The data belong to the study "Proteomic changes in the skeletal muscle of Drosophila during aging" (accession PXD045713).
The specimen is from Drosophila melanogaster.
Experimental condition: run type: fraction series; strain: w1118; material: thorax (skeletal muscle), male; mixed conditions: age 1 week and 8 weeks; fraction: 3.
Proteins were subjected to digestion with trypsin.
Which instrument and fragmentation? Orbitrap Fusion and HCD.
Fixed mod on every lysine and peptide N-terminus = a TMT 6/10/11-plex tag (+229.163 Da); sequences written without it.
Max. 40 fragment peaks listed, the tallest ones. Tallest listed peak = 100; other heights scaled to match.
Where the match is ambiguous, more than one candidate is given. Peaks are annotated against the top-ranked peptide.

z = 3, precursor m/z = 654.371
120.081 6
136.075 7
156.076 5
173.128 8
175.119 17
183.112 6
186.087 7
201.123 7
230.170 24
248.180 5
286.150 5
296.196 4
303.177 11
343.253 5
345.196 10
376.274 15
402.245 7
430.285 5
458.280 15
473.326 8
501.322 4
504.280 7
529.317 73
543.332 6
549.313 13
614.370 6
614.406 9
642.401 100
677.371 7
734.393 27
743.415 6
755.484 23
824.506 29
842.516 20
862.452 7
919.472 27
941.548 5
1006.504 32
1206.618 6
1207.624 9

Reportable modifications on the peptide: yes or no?
No.

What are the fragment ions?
[(175.12, "y1"), (303.18, "y2"), (402.25, "y3"), (549.31, "y4"), (677.37, "y5"), (734.39, "y6"), (862.45, "y7"), (919.47, "y8"), (1006.50, "y9"), (1206.62, "y11"), (345.20, "b1"), (458.28, "b2"), (529.32, "b3"), (642.40, "b4"), (755.48, "b5"), (842.52, "b6"), (286.15, "y2-NH3"), (743.42, "y14-H2O 2+"), (824.51, "b6-H2O"), (430.29, "a2"), (501.32, "a3"), (614.41, "a4"), (173.13, "int. IS-CO"), (183.11, "int. IS-H2O"), (186.09, "int. GQ"), (201.12, "int. IS"), (120.08, "imm(F)"), (230.17, "intact tag"), (1207.62, "y11 isotope")]

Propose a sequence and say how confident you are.
* DLALISLSGQGQFVQR: very high

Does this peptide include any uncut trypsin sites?
Missed cleavages: none.

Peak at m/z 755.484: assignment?
m/z 755.484 = b5; the first 5 residues (DLALI), charge 1+.

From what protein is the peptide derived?
EG:152A3.5 protein (Fbgn0003116;pn protein) (pn, O18399), residues 314 to 329.

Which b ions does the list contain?
b1, b2, b3, b4, b5 and b6.